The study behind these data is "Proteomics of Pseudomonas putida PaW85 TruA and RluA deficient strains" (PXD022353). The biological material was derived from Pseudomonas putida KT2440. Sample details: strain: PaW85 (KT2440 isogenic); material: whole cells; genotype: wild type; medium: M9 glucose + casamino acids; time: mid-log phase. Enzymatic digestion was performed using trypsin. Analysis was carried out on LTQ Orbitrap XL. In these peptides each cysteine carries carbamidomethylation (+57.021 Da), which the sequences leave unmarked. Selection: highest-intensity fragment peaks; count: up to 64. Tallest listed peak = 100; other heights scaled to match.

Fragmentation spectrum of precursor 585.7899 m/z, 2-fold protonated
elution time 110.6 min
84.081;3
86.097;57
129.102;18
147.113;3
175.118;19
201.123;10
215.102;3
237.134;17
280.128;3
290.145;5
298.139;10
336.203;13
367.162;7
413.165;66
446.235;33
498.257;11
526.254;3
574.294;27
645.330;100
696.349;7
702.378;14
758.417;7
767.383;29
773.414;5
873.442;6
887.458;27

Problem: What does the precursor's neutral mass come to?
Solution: 1169.565 Da, from (m/z − 1.00728) × 2.

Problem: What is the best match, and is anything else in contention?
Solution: (-17.03)-QSVDIAQGVDR - 0.99

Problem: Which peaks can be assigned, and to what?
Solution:
- imm(L/I), 86.097
- y1, 175.118
- int. VD, 215.102
- b3-18, 280.128
- y2, 290.145
- b3, 298.139
- b4, 413.165
- y4, 446.235
- a5, 498.257
- b5, 526.254
- y5, 574.294
- y6, 645.330
- y7, 758.417
- y8, 873.442

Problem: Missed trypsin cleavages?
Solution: Zero.